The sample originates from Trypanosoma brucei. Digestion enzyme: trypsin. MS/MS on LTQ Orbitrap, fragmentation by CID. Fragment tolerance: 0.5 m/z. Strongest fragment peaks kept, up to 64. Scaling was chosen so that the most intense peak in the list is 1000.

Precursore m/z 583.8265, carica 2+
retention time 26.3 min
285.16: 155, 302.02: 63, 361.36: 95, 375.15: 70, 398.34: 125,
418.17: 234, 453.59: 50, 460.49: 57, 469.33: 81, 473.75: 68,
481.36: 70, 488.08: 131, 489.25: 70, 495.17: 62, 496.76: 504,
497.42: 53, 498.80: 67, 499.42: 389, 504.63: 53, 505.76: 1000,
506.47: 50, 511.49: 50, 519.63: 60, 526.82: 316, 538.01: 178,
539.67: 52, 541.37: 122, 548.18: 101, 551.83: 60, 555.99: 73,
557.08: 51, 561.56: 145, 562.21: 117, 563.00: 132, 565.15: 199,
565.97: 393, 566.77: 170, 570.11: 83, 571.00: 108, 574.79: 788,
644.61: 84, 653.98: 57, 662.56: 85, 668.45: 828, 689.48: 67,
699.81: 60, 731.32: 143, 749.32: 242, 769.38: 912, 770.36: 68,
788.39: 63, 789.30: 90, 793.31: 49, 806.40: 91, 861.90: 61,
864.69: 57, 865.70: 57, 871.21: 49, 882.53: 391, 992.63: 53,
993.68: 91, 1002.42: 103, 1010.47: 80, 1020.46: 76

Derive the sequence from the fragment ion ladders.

The neutral mass of the precursor (m/z 583.8265, 2+) is 1165.638 Da.

y series read C-terminus first; origin at water plus a proton (19.018):
y(n) 361.36: +342.34 = a gap consistent with R + W
y(n) 418.17: +56.81 = G
y(n) 668.45: +250.28 = a gap consistent with H + L/I, or S + Y
y(n) 769.38: +100.93 = T
y(n) 882.53: +113.15 = L/I
y(n) 1010.47: +127.94 = K/Q
Last y -> MH+ (whole peptide): 156.18 = a gap consistent with R, or G + V

b series, read from the N-terminus, starting from a proton (1.007):
b(n) 285.16: +284.15 = a gap consistent with F + H, or H + M(+15.99), or K/Q + R
b(n) 398.34: +113.18 = L/I
b(n) 499.42: +101.08 = T
b(n) 662.56: +163.14 = Y
b(n) 749.32: +86.76 = S
b(n) 806.40: +57.08 = G
b(n) 1020.46: +214.06 = a gap consistent with D + V, or L/I + T
Gap between the last b ion and the whole peptide (MH+, less water): 128.18 = K/Q

Combined: [gap 156.18](K/Q)LTYSG[gap 214.06](K/Q). These steps give only the mass of each gap. L stands for leucine or isoleucine, which have the same mass.

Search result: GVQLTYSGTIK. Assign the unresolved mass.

- GV: calculated 156.090, observed 156.18
- TI: calculated 214.132, observed 214.06
The whole peptide comes to 1165.634 Da, against 1165.638 measured.

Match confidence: high, 99%
Identified fragments: 361.36 y3, 418.17 y4, 668.45 y6, 769.38 y7, 882.53 y8, 1010.47 y9, 505.76 y9²⁺, 285.16 b3, 398.34 b4, 499.42 b5, 662.56 b6, 749.32 b7, 806.40 b8, 1020.46 b10, 481.36 b5-H2O, 731.32 b7-H2O, 788.39 b8-H2O, 789.30 b8-NH3, 1002.42 b10-H2O, 574.79 prec-H2O²⁺, 770.36 y7 iso1